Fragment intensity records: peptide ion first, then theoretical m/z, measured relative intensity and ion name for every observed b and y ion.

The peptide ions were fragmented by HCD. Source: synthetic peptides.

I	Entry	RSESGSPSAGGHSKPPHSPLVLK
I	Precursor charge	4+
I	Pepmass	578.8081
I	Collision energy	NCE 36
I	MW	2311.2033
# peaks
[987.599,278](y9) [973.433,185](b11) [890.546,112](y8) [872.411,69](b18^2) [793.493,97](y7) [788.353,164](b8)
[762.936,58](y15^2) [727.417,78](y14^2) [685.012,82](b21^3) [663.313,77](b14^2) [656.434,138](y6) [651.989,206](b20^3)
[604.269,999](b6) [599.266,127](b13^2) [581.943,134](b18^3) [569.402,235](y5) [555.750,105](b12^2) [517.237,296](b5)
[494.303,224](y9^2) [394.680,67](b8^2) [373.183,69](b3) [359.265,64](y3) [302.638,62](b6^2) [260.197,177](y2)
[147.113,448](y1)

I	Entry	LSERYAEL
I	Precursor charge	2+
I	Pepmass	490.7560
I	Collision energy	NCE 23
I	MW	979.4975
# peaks
[867.421,570](y7) [849.410,999](b7) [780.389,343](y6) [720.367,459](b6) [651.346,70](y5) [649.330,76](b5)
[495.245,15](y4) [486.267,51](b4) [434.214,23](y7^2) [425.209,341](b7^2) [360.687,41](b6^2) [332.182,16](y3)
[261.145,87](y2) [201.123,156](b2) [132.102,414](y1)

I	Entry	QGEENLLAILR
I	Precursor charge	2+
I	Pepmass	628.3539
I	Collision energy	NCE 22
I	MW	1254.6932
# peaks
[1127.642,67](y10) [1081.589,20](b10) [1070.620,79](y9) [968.505,56](b9) [941.578,167](y8) [855.421,50](b8)
[812.535,276](y7) [784.384,55](b7) [698.492,322](y6) [671.299,67](b6) [585.408,940](y5) [564.325,9](y10^2)
[558.215,39](b5) [535.814,37](y9^2) [472.324,999](y4) [471.293,31](y8^2) [444.173,75](b4) [406.771,10](y7^2)
[401.287,495](y3) [315.130,144](b3) [288.203,629](y2) [186.087,98](b2) [175.119,235](y1)

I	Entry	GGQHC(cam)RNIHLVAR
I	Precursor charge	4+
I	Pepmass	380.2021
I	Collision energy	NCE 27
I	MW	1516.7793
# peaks
[923.426,148](b8) [810.342,51](b7) [638.346,38](y10^2) [595.367,69](y5) [587.288,51](b10^2) [569.817,110](y9^2)
[530.746,531](b9^2) [489.801,18](y8^2) [487.593,136](y12^3) [468.586,61](y11^3) [462.217,212](b8^2) [458.309,638](y4)
[425.900,712](y10^3) [411.751,11](y7^2) [405.675,191](b7^2) [391.861,38](b10^3) [354.167,99](b9^3) [348.653,19](b6^2)
[345.224,999](y3) [326.870,36](y8^3) [298.187,83](y5^2) [246.156,491](y2) [229.658,128](y4^2) [175.119,183](y1)
[115.050,93](b2)

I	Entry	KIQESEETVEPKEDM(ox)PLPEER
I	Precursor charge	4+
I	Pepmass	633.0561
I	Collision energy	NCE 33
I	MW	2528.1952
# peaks
[1173.563,62](b10) [1044.521,41](b9) [1002.456,7](y8) [945.452,61](b8) [895.412,74](b15^2) [887.429,19](y7)
[844.405,62](b7) [821.894,158](b14^2) [792.882,15](y13^2) [764.380,10](b13^2) [740.394,111](y6) [715.362,42](b6)
[678.827,83](y11^2) [643.341,16](y5) [587.285,8](b10^2) [586.320,16](b5) [530.257,999](y4) [499.287,28](b4)
[473.230,32](b8^2) [433.204,20](y3) [422.706,8](b7^2) [370.701,10](y6^2) [370.245,23](b3) [304.162,210](y2)
[265.632,56](y4^2) [242.186,17](b2) [175.119,155](y1)

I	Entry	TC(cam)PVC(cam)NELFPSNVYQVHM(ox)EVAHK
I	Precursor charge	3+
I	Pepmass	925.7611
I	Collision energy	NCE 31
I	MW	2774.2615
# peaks
[1654.801,431](y14) [1356.673,96](y11) [1257.604,657](y10) [1257.599,657](y21^2) [1159.538,136](y19^2) [1094.541,161](y9)
[1079.523,118](y18^2) [1022.501,122](y17^2) [966.483,256](y8) [957.980,150](y16^2) [901.438,510](y15^2) [867.414,558](y7)
[827.904,999](y14^2) [735.862,187](y12^2) [730.355,217](y6) [629.306,332](y10^2) [458.207,137](b4) [355.209,241](y3)
[284.172,243](y2) [262.086,954](b2) [147.113,259](y1)

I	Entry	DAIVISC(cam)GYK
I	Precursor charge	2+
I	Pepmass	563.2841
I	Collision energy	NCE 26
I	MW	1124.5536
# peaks
[939.497,130](y8) [826.413,999](y7) [727.344,773](y6) [614.260,334](y5) [599.340,4](b6) [527.228,48](y4)
[512.308,26](b5) [470.252,70](y8^2) [413.710,20](y7^2) [399.224,184](b4) [367.198,30](y3) [364.176,7](y6^2)
[310.176,6](y2) [300.155,479](b3) [187.071,184](b2) [147.113,19](y1)